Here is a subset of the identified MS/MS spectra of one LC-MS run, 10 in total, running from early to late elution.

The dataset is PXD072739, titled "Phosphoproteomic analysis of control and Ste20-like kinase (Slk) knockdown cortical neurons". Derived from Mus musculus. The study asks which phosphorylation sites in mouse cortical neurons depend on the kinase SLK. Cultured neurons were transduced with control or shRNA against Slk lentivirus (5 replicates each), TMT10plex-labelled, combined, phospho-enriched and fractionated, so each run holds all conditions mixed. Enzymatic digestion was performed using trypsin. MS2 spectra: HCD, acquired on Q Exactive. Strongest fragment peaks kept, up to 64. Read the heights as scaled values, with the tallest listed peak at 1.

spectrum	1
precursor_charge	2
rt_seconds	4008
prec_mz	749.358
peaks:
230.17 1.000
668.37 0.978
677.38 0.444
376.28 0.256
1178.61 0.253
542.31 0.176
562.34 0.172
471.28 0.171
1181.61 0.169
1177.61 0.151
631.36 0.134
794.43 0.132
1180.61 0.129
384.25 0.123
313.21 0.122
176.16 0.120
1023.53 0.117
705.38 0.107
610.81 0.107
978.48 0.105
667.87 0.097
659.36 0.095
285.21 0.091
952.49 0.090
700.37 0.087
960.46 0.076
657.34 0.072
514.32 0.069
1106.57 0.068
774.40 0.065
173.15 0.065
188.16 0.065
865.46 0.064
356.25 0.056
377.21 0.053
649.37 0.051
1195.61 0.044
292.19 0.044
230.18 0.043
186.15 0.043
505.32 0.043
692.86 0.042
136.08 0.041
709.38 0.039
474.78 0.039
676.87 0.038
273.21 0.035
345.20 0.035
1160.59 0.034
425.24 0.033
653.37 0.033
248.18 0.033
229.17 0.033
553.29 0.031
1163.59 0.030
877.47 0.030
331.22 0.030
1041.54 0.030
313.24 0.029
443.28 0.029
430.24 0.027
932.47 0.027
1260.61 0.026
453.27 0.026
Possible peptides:
1. [TMT6plex]-M[Oxidation]ASAYS[Phospho]GEK[TMT6plex]: high
PTMs: a TMT 6/10/11-plex tag on the N-terminus, oxidation on M1, phosphorylation on S6 and a TMT 6/10/11-plex tag on K9
Explained intensity: 39%
Bonds covered: 4 of 8
Protein match: Protein bassoon (Bsn, O88737)
Location: 3455-3463
What each peak is:
m/z 136.08: imm. Y
m/z 230.17: intact tag
m/z 376.28: y1
m/z 377.21: b1
m/z 384.25: b2-CH4SO
m/z 430.24: b2-H2O
m/z 471.28: b3-CH4SO
m/z 505.32: y2
m/z 542.31: b4-CH4SO
m/z 562.34: y3
m/z 631.36: y4-H3PO4
m/z 700.37: precursor-H3PO4 2+
m/z 705.38: b5-CH4SO
m/z 794.43: y5-H3PO4
m/z 865.46: y6-H3PO4
m/z 952.49: y7-H3PO4
m/z 1023.53: y8-H3PO4

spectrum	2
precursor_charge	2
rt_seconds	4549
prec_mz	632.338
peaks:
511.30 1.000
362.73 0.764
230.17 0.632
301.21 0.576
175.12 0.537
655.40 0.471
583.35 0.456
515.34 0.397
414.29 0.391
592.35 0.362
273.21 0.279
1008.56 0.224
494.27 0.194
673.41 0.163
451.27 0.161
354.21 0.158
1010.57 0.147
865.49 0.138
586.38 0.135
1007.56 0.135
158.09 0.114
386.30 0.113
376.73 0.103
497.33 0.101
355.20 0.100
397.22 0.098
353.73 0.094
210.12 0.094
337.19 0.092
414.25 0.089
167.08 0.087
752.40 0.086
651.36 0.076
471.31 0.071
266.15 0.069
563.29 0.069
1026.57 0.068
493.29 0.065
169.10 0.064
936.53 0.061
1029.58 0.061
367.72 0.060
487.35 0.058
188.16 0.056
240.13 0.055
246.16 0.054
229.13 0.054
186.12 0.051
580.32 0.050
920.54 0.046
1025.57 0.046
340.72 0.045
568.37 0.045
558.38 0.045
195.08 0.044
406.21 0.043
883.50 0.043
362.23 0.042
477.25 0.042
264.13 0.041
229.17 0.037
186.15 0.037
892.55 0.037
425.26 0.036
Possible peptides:
1. [TMT6plex]-ALTAS[Phospho]PPAAR: very high
PTMs: a TMT 6/10/11-plex tag on the N-terminus and phosphorylation on S5
Explained intensity: 64%
Bonds covered: 8 of 9
Protein match: SH3 and multiple ankyrin repeat domains protein 1 (Shank1, D3YZU1)
Location: 1438-1447
What each peak is:
m/z 158.09: y1-NH3
m/z 169.10: internal PA
m/z 175.12: y1
m/z 229.13: y2-NH3
m/z 230.17: intact tag
m/z 240.13: internal PAA
m/z 246.16: y2
m/z 266.15: internal PPA
m/z 273.21: a1
m/z 301.21: b1
m/z 337.19: internal PPAA
m/z 386.30: a2
m/z 397.22: y4-NH3
m/z 414.25: y4
m/z 414.29: b2
m/z 487.35: a3
m/z 494.27: y5-NH3
m/z 497.33: b3-H2O
m/z 511.30: y5
m/z 515.34: b3
m/z 558.38: a4
m/z 568.37: b4-H2O
m/z 580.32: y6-H3PO4
m/z 583.35: precursor-H3PO4 2+
m/z 586.38: b4
m/z 651.36: y7-H3PO4
m/z 655.40: b5-H3PO4
m/z 752.40: y8-H3PO4
m/z 865.49: y9-H3PO4
m/z 920.54: b8-H3PO4

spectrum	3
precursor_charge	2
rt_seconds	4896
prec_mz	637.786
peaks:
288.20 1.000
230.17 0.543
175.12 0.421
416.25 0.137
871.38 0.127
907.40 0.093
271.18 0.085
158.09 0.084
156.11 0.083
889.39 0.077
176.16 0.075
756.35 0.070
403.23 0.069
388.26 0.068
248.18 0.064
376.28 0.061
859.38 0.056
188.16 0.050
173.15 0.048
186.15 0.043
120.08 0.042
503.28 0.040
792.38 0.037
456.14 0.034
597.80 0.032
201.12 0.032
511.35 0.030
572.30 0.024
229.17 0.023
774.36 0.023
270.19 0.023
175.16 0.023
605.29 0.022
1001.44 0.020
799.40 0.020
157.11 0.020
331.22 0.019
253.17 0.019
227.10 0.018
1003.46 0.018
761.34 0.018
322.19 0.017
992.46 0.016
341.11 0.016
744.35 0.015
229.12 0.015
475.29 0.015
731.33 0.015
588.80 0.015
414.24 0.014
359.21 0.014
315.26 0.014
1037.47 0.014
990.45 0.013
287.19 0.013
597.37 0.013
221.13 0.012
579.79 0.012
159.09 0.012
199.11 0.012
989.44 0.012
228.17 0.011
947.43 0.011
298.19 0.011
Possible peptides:
1. [TMT6plex]-WSS[Phospho]SDDIR: high
PTMs: a TMT 6/10/11-plex tag on the N-terminus and phosphorylation on S3
Explained intensity: 67%
Bonds covered: 6 of 7
Protein match: Probable G-protein coupled receptor 162 (Gpr162, Q3UN16)
Location: 433-440
What each peak is:
m/z 157.11: y1-H2O
m/z 158.09: y1-NH3
m/z 159.09: imm. W
m/z 175.12: y1
m/z 201.12: internal DI-CO
m/z 229.12: internal DI
m/z 230.17: intact tag
m/z 270.19: y2-H2O
m/z 271.18: y2-NH3
m/z 288.20: y2
m/z 388.26: a1
m/z 403.23: y3
m/z 416.25: b1
m/z 475.29: a2
m/z 503.28: b2
m/z 572.30: b3-H3PO4
m/z 588.80: precursor-H3PO4 2+
m/z 605.29: y5
m/z 761.34: y7-H3PO4
m/z 774.36: b5-H3PO4
m/z 889.39: b6-H3PO4

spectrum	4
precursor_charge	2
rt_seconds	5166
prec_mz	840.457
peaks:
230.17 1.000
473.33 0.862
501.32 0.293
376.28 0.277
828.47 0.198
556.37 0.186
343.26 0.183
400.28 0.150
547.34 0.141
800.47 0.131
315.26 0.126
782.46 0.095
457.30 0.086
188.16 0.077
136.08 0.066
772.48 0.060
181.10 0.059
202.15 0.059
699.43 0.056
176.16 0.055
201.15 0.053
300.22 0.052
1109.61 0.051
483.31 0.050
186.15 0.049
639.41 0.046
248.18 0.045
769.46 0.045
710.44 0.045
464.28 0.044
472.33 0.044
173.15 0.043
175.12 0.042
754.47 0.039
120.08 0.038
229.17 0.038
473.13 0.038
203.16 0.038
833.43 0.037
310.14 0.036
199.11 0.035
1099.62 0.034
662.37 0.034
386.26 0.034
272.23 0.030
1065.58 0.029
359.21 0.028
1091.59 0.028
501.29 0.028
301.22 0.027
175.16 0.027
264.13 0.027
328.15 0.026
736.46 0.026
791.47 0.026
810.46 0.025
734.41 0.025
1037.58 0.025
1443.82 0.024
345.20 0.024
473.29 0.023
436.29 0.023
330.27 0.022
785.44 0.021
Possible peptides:
1. [TMT6plex]-LGTPTEPTT[Phospho]PK[TMT6plex]: high
PTMs: a TMT 6/10/11-plex tag on the N-terminus, phosphorylation on T9 and a TMT 6/10/11-plex tag on K11
Explained intensity: 67%
Bonds covered: 7 of 10
Protein match: Rho GTPase-activating protein 33 (Arhgap33, Q80YF9)
Location: 580-590
What each peak is:
m/z 181.10: internal TP-H2O
m/z 199.11: internal TP
m/z 230.17: intact tag
m/z 310.14: internal PTE-H2O
m/z 315.26: a1
m/z 328.15: internal PTE
m/z 343.26: b1
m/z 376.28: y1
m/z 400.28: b2
m/z 473.33: y2
m/z 483.31: b3-H2O
m/z 501.32: b3
m/z 556.37: y3-H3PO4
m/z 699.43: b5
m/z 754.47: y5-H3PO4
m/z 791.47: precursor-H3PO4 2+
m/z 800.47: a6
m/z 810.46: b6-H2O
m/z 828.47: b6
m/z 1109.61: b9-H3PO4

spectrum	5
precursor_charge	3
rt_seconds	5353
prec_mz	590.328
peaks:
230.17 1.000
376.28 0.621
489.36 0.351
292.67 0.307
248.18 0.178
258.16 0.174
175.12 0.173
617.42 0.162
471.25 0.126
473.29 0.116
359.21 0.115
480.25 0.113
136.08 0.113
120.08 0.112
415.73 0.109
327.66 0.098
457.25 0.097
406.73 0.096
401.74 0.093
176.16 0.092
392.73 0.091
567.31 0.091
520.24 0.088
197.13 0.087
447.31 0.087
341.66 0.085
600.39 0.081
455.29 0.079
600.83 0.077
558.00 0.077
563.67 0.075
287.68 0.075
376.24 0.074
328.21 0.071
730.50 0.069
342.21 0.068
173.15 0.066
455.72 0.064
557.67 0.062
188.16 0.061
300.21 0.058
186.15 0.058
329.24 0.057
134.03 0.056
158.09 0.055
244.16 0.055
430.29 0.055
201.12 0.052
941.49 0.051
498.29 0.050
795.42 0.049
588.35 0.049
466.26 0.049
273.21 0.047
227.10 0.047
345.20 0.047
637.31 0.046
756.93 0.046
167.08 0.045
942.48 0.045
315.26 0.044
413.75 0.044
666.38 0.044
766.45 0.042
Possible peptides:
1. [TMT6plex]-ERS[Phospho]VEELQLK[TMT6plex]: very high
PTMs: a TMT 6/10/11-plex tag on the N-terminus, phosphorylation on S3 and a TMT 6/10/11-plex tag on K10
Explained intensity: 52%
Bonds covered: 8 of 9
Protein match: CAP-Gly domain-containing linker protein 1 (Clip1, Q922J3)
Location: 908-917
What each peak is:
m/z 230.17: intact tag
m/z 258.16: b2 2+
m/z 292.67: b3-H3PO4 2+
m/z 341.66: b3 2+
m/z 342.21: b4-H3PO4 2+
m/z 359.21: b1
m/z 376.28: y1
m/z 406.73: b5-H3PO4 2+
m/z 455.72: b5 2+
m/z 471.25: b6-H3PO4 2+
m/z 489.36: y2
m/z 498.29: b2-NH3
m/z 520.24: b6 2+
m/z 557.67: precursor-H3PO4 3+
m/z 558.00: precursor-H3PO4 3+ iso1
m/z 600.39: y3-NH3
m/z 617.42: y3
m/z 730.50: y4
m/z 941.49: b6-H3PO4

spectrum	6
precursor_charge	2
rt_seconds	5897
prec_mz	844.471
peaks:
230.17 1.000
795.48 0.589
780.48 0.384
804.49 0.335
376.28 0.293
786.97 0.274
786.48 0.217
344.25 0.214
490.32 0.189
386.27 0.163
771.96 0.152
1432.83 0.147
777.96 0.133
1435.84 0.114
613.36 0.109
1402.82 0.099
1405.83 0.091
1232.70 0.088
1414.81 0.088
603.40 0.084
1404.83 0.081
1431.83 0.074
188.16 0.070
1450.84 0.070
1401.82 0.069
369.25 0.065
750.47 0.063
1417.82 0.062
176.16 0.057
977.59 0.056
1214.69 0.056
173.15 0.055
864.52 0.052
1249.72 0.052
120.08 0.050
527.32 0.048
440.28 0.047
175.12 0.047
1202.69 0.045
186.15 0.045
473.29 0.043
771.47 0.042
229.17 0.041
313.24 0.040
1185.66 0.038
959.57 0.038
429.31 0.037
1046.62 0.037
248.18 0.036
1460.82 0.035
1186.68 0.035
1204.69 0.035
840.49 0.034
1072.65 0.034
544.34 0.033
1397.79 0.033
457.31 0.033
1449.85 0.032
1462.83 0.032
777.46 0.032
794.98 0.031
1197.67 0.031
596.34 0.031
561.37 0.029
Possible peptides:
1. [TMT6plex]-RASS[Phospho]LNFLNK[TMT6plex]: very high
PTMs: a TMT 6/10/11-plex tag on the N-terminus, phosphorylation on S4 and a TMT 6/10/11-plex tag on K10
Explained intensity: 45%
Bonds covered: 9 of 9
Protein match: Kinesin light chain 2 (Klc2, O88448)
Location: 572-581
What each peak is:
m/z 120.08: imm. F
m/z 230.17: intact tag
m/z 376.28: y1
m/z 386.27: b1
m/z 429.31: a2
m/z 440.28: b2-NH3
m/z 457.31: b2
m/z 473.29: y2-NH3
m/z 490.32: y2
m/z 527.32: b3-NH3
m/z 544.34: b3
m/z 603.40: y3
m/z 613.36: b4-H3PO4
m/z 750.47: y4
m/z 795.48: precursor-H3PO4 2+
m/z 840.49: b6-H3PO4
m/z 864.52: y5
m/z 977.59: y6
m/z 1046.62: y7-H3PO4
m/z 1204.69: y9-H3PO4
m/z 1214.69: b9-H3PO4

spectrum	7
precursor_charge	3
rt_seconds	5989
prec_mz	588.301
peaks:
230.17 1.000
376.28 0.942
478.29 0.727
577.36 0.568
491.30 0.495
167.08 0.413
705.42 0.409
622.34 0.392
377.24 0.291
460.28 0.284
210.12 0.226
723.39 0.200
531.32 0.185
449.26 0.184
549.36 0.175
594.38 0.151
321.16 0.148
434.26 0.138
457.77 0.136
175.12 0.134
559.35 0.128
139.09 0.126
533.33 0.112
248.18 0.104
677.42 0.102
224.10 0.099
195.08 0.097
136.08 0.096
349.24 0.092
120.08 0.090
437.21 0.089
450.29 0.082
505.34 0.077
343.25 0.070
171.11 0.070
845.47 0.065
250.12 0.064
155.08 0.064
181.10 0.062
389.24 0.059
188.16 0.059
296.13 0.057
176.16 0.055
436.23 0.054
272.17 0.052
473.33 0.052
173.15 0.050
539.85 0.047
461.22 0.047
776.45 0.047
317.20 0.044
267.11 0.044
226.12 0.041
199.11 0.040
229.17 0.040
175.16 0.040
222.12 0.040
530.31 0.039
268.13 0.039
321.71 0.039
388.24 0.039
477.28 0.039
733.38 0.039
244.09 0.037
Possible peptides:
1. [TMT6plex]-FTVQAS[Phospho]PTMDK[TMT6plex]: very high
PTMs: a TMT 6/10/11-plex tag on the N-terminus, phosphorylation on S6 and a TMT 6/10/11-plex tag on K11
Explained intensity: 62%
Bonds covered: 9 of 10
Protein match: Mitogen-activated protein kinase kinase kinase 9 (Map3k9, Q3U1V8)
Location: 521-531
What each peak is:
m/z 120.08: imm. F
m/z 171.11: internal PT-CO
m/z 181.10: internal PT-H2O
m/z 199.11: internal PT
m/z 230.17: intact tag
m/z 349.24: a1
m/z 376.28: y1
m/z 377.24: b1
m/z 450.29: a2
m/z 460.28: b2-H2O
m/z 478.29: b2
m/z 491.30: y2
m/z 549.36: a3
m/z 559.35: b3-H2O
m/z 577.36: b3
m/z 622.34: y3
m/z 677.42: a4
m/z 705.42: b4
m/z 723.39: y4
m/z 776.45: b5
m/z 845.47: b6-H3PO4

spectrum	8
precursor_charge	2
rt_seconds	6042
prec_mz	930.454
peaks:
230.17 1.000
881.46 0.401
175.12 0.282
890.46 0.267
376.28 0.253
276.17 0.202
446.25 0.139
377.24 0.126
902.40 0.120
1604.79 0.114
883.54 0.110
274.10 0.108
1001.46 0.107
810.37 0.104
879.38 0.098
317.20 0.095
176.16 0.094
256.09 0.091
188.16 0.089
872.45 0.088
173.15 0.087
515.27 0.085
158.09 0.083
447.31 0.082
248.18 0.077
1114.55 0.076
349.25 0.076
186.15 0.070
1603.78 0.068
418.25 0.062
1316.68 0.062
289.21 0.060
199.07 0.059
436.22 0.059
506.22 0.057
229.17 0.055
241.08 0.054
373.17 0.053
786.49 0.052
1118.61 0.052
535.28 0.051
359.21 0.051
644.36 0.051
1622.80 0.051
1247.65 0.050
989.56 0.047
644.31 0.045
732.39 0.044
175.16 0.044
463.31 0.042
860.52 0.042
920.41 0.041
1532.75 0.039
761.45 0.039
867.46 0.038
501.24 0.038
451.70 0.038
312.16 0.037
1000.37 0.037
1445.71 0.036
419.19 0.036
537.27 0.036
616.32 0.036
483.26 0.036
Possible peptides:
1. [TMT6plex]-SES[Phospho]EEEVLLVSSSR: high
PTMs: a TMT 6/10/11-plex tag on the N-terminus and phosphorylation on S3
Explained intensity: 49%
Bonds covered: 10 of 13
Protein match: Diphosphoinositol polyphosphate phosphohydrolase 1 (Nudt3, Q9JI46)
Location: 28-41
What each peak is:
m/z 158.09: y1-NH3
m/z 175.12: y1
m/z 230.17: intact tag
m/z 289.21: a1
m/z 317.20: b1
m/z 418.25: a2
m/z 419.19: y4-NH3
m/z 436.22: y4
m/z 446.25: b2
m/z 515.27: b3-H3PO4
m/z 535.28: y5
m/z 644.31: b4-H3PO4
m/z 761.45: y7
m/z 860.52: y8
m/z 881.46: precursor-H3PO4 2+
m/z 902.40: b6-H3PO4
m/z 989.56: y9
m/z 1000.37: b6
m/z 1001.46: b7-H3PO4
m/z 1114.55: b8-H3PO4
m/z 1118.61: y10
m/z 1247.65: y11
m/z 1316.68: y12-H3PO4
m/z 1445.71: y13-H3PO4

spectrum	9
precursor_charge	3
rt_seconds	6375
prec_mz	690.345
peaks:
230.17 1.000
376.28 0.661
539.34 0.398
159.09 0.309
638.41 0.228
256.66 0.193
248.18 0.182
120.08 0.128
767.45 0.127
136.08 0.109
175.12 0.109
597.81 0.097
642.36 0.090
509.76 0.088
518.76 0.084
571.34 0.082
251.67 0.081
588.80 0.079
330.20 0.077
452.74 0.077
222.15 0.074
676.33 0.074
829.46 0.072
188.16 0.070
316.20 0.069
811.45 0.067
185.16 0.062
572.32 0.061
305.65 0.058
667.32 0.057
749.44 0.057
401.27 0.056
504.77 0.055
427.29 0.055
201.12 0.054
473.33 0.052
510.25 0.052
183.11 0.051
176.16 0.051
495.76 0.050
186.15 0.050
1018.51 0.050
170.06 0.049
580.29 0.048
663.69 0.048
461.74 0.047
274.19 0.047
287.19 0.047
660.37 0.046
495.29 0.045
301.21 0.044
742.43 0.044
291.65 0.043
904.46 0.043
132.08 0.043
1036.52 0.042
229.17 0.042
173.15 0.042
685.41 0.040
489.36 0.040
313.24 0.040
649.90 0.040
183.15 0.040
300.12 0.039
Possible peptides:
1. [TMT6plex]-GRS[Phospho]FMNNWEVYK[TMT6plex]: high
PTMs: a TMT 6/10/11-plex tag on the N-terminus, phosphorylation on S3 and a TMT 6/10/11-plex tag on K12
Explained intensity: 59%
Bonds covered: 7 of 11
Protein match: ATP-dependent 6-phosphofructokinase, muscle type (Pfkm, P47857)
Location: 375-386
What each peak is:
m/z 120.08: imm. F
m/z 136.08: imm. Y
m/z 159.09: imm. W
m/z 222.15: b2 2+
m/z 230.17: intact tag
m/z 256.66: b3-H3PO4 2+
m/z 287.19: b1
m/z 305.65: b3 2+
m/z 330.20: b4-H3PO4 2+
m/z 376.28: y1
m/z 452.74: b6-H3PO4 2+
m/z 509.76: b7-H3PO4 2+
m/z 539.34: y2
m/z 638.41: y3
m/z 667.32: b9-H3PO4 2+
m/z 749.44: y4-H2O
m/z 767.45: y4
m/z 904.46: b6-H3PO4
m/z 1018.51: b7-H3PO4

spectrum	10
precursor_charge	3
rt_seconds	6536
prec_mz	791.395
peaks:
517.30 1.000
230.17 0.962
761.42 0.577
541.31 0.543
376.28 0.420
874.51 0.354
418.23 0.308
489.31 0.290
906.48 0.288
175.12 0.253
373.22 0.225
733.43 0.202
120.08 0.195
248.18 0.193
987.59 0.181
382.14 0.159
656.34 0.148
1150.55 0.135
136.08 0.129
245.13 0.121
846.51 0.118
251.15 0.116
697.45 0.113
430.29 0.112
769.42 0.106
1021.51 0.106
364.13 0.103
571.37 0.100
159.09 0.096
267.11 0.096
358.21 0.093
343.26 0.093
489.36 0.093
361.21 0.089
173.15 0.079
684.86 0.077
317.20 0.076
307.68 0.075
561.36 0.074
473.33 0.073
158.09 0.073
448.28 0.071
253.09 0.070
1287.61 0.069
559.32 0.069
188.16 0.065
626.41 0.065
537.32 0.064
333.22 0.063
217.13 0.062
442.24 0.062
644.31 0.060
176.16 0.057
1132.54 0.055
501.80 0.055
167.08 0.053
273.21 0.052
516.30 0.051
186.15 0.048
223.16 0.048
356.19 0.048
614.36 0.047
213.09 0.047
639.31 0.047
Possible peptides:
1. [TMT6plex]-MGVPFLLHEDHLDVS[Phospho]PTR: very high
PTMs: a TMT 6/10/11-plex tag on the N-terminus and phosphorylation on S15
Explained intensity: 75%
Bonds covered: 10 of 17
Protein match: Protein unc-80 homolog (Unc80, Q8BLN6)
Location: 473-490
What each peak is:
m/z 120.08: imm. F
m/z 158.09: y1-NH3
m/z 175.12: y1
m/z 217.13: internal PF-CO
m/z 223.16: internal LH-CO
m/z 230.17: intact tag
m/z 245.13: internal PF
m/z 251.15: internal LH
m/z 253.09: internal DH
m/z 267.11: internal HE
m/z 333.22: a1
m/z 356.19: y3-NH3
m/z 358.21: internal PFL
m/z 361.21: b1
m/z 364.13: internal VS[Phospho]P
m/z 373.22: y3
m/z 382.14: internal HED
m/z 418.23: b2
m/z 442.24: y4-H3PO4
m/z 489.31: a3
m/z 517.30: b3
m/z 541.31: y5-H3PO4
m/z 614.36: b4
m/z 644.31: y11-H3PO4 2+
m/z 656.34: y6-H3PO4
m/z 684.86: b10 2+
m/z 733.43: a5
m/z 761.42: b5
m/z 769.42: y7-H3PO4
m/z 846.51: a6
m/z 874.51: b6
m/z 906.48: y8-H3PO4
m/z 987.59: b7
m/z 1021.51: y9-H3PO4
m/z 1150.55: y10-H3PO4
m/z 1287.61: y11-H3PO4